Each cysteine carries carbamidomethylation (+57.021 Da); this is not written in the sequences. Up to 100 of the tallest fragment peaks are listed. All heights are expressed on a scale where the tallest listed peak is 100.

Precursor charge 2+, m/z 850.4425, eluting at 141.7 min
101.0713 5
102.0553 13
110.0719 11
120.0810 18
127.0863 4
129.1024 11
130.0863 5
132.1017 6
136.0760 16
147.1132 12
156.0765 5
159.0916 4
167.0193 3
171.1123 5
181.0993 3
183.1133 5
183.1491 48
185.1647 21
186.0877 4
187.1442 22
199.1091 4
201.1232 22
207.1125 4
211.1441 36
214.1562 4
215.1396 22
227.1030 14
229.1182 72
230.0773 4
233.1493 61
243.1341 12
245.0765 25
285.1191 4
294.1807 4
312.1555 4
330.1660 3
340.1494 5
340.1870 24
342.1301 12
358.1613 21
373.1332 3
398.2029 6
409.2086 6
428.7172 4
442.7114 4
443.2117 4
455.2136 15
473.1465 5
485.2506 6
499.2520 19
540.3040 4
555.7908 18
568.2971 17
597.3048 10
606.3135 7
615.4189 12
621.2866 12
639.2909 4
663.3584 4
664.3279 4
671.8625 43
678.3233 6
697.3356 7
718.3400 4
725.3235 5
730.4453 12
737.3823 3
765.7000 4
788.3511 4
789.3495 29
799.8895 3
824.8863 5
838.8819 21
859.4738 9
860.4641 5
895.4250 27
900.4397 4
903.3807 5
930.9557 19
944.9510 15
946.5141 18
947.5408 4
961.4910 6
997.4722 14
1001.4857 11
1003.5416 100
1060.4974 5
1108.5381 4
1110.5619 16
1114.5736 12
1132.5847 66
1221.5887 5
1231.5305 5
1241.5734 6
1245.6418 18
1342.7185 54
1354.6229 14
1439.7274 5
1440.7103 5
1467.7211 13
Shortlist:
  IDEPLEGSEDRIITI | 99%
Chemical formula: C73H122N18O28; Calculated monoisotopic mass: 1698.8676 Da; Precursor mass error: +1.7 ppm; Intensity explained: 59%; Bond coverage: 11 of 14; Protein: Heterogeneous nuclear ribonucleoprotein K (HNRNPK, P61978); Residues the ladder does not order: I1-D2, S8-E9
Annotation: 132.1017 [y1] | 233.1493 [y2] | 615.4189 [y5] | 730.4453 [y6] | 946.5141 [y8] | 1003.5416 [y9] | 1132.5847 [y10] | 1342.7185 [y12] | 671.8625 [y12(2+)] | 229.1182 [b2] | 358.1613 [b3] | 455.2136 [b4] | 568.2971 [b5] | 697.3356 [b6] | 1241.5734 [b11] | 621.2866 [b11(2+)] | 1467.7211 [b13] | 215.1396 [y2-H2O] | 1114.5736 [y10-H2O] | 340.1494 [b3-H2O] | 201.1232 [a2] | 330.1660 [a3] | 540.3040 [a5] | 1439.7274 [a13] | 183.1491 [internal-PL-CO] | 199.1091 [internal-EP-CO] | 211.1441 [internal-PL] | 227.1030 [internal-EP] | 243.1341 [internal-LE] | 245.0765 [internal-DE] | 340.1870 [internal-EPL] | 342.1301 [internal-DEP] | 102.0553 [imm(E)]

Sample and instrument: Organism of origin: Homo sapiens. Ion dissociation was performed by HCD.